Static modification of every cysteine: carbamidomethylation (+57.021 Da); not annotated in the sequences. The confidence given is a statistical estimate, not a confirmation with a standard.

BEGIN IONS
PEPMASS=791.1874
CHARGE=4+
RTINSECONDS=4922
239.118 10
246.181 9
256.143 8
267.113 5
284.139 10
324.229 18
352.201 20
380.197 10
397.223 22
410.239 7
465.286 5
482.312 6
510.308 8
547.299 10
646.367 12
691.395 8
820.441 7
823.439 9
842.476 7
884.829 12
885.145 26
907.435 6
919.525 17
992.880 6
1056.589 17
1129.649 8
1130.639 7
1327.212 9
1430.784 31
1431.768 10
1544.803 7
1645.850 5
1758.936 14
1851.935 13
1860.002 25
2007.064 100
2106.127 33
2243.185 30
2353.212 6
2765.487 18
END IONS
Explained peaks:
y(2): 246.181
a(2): 256.143
b(2): 284.139
int(PLL): 324.229
b(3): 397.223
int(PLAQ): 410.239
a(4): 482.312
b(4): 510.308
int(PLAQH): 547.299
int(PLAQHV): 646.367
y(15)^2: 823.439
y(8): 842.476
y(24)^3: 884.829
b(8): 919.525
b(9): 1056.589
y(13): 1430.784
y(14): 1544.803
y(15): 1645.850
y(16): 1758.936
y(17): 1860.002
y(18): 2007.064
y(19): 2106.127
y(20): 2243.185
y(21)-H2O: 2353.212
y(25): 2765.487
First choice: WPLLPLAQHVFTLTNPYATRPAQQTAVK
Posterior probability: 90%
Modifications: none
Formula: C148H229N39O38
Calculated mass: 3160.7186 Da
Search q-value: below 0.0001
From protein: PCI domain-containing protein (SMACR_06143, A0A8S8ZEF2)
Position in protein: 10-37
Organism: Sordaria macrospora
Observed mass: 3160.720 Da

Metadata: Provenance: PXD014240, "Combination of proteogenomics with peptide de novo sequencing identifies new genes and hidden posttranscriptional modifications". Biological source: Sordaria macrospora. Proteolytic enzyme: trypsin.